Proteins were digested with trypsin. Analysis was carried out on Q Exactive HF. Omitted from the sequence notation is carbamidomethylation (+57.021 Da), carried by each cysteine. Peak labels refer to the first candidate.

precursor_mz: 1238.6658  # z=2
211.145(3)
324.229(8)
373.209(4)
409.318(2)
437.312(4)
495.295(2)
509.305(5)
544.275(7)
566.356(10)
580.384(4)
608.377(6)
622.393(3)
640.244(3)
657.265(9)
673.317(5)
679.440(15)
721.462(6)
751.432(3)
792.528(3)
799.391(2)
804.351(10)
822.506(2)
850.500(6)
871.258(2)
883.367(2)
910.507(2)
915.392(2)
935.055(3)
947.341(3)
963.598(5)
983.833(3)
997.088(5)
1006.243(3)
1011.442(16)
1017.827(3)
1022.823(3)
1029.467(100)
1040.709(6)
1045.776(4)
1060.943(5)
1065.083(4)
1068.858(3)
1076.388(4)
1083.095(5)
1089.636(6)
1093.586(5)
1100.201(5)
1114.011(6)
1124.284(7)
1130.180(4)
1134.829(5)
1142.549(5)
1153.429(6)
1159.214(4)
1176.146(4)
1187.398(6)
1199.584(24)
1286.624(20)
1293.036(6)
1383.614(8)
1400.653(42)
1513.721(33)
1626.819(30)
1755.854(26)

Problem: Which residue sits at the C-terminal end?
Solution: Lysine, written K.

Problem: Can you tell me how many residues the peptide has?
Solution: The peptide has 24 residues.

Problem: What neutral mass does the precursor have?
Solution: The value is 2475.317 Da, the product of (m/z − 1.00728) and 2.

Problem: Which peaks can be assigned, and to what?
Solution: 373.209 y(3); 544.275 y(5); 673.317 y(6); 804.351 y(7); 1029.467 y(9); 1142.549 y(10); 1199.584 y(11); 1286.624 y(12); 1400.653 y(13); 1513.721 y(14); 1626.819 y(15); 1755.854 y(16); 495.295 b(6); 608.377 b(7); 721.462 b(8); 850.500 b(9); 963.598 b(10); 915.392 y(8)-17; 1011.442 y(9)-18; 1383.614 y(13)-17; 580.384 a(7); 822.506 a(9); 211.145 int PL; 324.229 int PLL; 437.312 int PLLI; 566.356 int PLLIE; 657.265 int PQMEGN; 679.440 int PLLIEL

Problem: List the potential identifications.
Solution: {"AGGVPLLIELINSGLPQMEGNPEK": "very strong, 99%"}

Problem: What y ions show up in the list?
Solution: y3, y5, y6, y7, y9, y10, y11, y12, y13, y14, y15 and y16.

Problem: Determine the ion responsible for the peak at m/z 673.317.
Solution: mz=673.317; ion=y(6); description=the last 6 residues (EGNPEK), charge 1+

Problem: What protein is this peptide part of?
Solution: Anonymous antigen-1 (TGVEG_312630, A0A125YHE8, Toxoplasma gondii), residues 308 to 331 (shared; other genes: 1).